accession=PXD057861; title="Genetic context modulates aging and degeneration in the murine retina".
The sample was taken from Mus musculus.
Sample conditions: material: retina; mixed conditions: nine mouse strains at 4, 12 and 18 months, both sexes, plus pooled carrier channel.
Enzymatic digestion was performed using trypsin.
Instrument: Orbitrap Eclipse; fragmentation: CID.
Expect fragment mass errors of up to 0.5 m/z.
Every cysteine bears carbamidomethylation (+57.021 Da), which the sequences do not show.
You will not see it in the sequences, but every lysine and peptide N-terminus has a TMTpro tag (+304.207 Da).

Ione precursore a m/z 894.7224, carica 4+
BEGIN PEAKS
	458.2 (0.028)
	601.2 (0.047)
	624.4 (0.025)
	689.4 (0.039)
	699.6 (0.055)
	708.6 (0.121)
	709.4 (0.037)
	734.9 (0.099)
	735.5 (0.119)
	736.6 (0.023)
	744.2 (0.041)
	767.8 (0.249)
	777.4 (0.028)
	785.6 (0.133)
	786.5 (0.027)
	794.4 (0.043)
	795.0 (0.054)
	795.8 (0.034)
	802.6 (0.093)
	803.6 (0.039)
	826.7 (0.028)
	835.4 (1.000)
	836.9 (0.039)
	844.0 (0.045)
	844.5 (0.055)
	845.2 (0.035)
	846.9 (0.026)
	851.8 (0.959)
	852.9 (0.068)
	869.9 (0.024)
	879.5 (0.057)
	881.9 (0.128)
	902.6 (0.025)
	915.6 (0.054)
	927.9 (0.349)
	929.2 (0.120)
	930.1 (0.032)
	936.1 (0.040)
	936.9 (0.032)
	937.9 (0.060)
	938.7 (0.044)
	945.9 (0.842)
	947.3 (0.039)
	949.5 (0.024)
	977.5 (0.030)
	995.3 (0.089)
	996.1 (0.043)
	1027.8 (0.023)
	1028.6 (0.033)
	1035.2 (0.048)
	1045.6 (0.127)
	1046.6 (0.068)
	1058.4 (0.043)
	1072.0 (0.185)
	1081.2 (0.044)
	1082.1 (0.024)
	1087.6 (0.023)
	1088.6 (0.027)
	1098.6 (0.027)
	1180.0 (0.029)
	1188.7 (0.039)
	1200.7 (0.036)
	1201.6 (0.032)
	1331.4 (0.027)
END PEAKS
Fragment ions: y8 at 1028.6, y13 2+ at 767.8, y15 2+ +PA at 851.8, y17 2+ +ST at 945.9, y18 2+ +V at 995.3, y19 2+ +T at 1045.6, y20 2+ +A at 1081.2, y22 2+ +NT at 1188.7, y25 2+ +GDI at 1331.4, b4 at 689.4, b5 +I at 802.6, b6 +I at 915.6, b8 +GD at 1087.6, b9 +I at 1200.7, b11 2+ +NT at 708.6, y20-H2O 2+ at 1072.0, y25-H2O 3+ at 881.9, b16-H2O 2+ at 929.2, b5 13C at 803.6, b9 13C at 1201.6
Match: EALAIIGDINTATVSTPAPPPVDDSWLQHSR
Probability: 90%
PTMs: only the fixed ones
Formula: C152[13C]7H252N40[15N]2O51
Calculated monoisotopic mass: 3574.8592 Da
Precursor mass error: +0.4 ppm
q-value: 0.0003
Organism: Mus musculus
Measured neutral mass: 3574.860 Da